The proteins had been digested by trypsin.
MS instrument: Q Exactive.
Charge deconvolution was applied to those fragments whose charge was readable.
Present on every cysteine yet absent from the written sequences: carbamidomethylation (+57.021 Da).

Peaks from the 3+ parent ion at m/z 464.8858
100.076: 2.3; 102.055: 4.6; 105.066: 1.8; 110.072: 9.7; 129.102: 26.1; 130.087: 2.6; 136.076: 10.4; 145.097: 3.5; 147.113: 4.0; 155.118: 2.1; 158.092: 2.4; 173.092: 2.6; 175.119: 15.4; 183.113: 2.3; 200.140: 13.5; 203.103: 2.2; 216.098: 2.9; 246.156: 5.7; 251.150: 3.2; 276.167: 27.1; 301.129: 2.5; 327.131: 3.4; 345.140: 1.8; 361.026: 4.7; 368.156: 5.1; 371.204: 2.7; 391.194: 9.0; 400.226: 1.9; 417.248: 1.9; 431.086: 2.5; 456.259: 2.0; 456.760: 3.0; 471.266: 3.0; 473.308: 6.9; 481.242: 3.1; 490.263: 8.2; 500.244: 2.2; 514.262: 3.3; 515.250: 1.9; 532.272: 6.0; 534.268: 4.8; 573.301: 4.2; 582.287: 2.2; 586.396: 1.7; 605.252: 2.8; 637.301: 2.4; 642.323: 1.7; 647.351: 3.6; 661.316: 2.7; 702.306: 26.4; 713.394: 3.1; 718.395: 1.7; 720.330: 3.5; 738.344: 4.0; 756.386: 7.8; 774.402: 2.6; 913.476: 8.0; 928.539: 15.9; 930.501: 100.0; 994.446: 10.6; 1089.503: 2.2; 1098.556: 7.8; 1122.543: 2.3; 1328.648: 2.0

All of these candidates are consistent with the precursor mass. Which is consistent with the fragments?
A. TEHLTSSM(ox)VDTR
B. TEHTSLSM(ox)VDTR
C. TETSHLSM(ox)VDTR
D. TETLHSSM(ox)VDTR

It is A, TEHLTSSM(ox)VDTR. Per candidate, the matched b and y ions number 8 for A, 6 for B, 5 for C and 6 for D.

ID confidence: firm, 99%
Annotated peaks:
immonium E: 102.055
immonium H: 110.072
y1-NH3: 158.092
y1: 175.119
a2: 203.103
y2: 276.167
b3: 368.156
y3: 391.194
b4: 481.242
y4: 490.263
y5-CH4SO: 573.301
b5: 582.287
y5: 637.301
b7-H2O: 738.344
y10-CH4SO: 1098.556